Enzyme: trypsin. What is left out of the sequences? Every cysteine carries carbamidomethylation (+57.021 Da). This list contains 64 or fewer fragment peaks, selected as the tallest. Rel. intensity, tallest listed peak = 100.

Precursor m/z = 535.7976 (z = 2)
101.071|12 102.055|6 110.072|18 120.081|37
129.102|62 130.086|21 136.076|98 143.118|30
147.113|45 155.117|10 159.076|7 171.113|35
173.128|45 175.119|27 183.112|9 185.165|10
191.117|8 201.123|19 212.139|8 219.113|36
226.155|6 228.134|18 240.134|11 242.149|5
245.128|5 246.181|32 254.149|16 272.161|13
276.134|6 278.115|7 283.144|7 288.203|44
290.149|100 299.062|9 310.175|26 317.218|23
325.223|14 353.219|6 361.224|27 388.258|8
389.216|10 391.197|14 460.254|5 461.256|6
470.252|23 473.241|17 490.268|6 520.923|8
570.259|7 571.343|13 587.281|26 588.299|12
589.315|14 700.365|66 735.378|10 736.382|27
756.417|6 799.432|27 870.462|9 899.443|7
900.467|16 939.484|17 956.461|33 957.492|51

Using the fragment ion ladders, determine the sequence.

The precursor ion at m/z 535.7976 carries charge 2+, so its neutral mass is 1069.581 Da.

y ladder from the C-terminus, baseline water + proton = 19.018:
y1 147.113: +128.095 = K
y2 310.175: +163.062 = Y
y3 473.241: +163.066 = Y
y4 587.281: +114.040 = N
y5 700.365: +113.084 = L/I
y6 799.432: +99.067 = V
y8 957.492: +158.060 = possibly A + S, or G + T
What is left from the last y ion to MH+: 113.10 = L/I

Stepping through the b ions from the N-terminus, beginning from a proton (1.007):
b2 171.113: +170.106 = possibly A + V, or G + L/I
b3 272.161: +101.048 = T

Joining the ladders at b 171.113 and y 957.492: 57.01 = G

The matched sequence, LGTVLNYYK, has a theoretical mass of 1069.581 Da. The ladders do not distinguish L from I.

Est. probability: 99%
Fragment matches: 147.113 (y1), 310.175 (y2), 473.241 (y3), 587.281 (y4), 700.365 (y5), 799.432 (y6), 957.492 (y8), 171.113 (b2), 272.161 (b3), 129.102 (y1-H2O), 130.086 (y1-NH3), 570.259 (y4-NH3), 939.484 (y8-H2O), 470.252 (y8-H2O++), 254.149 (b3-H2O), 353.219 (b4-H2O), 143.118 (a2), 391.197 (int(LNY)), 490.268 (int(VLNY)), 136.076 (imm Y)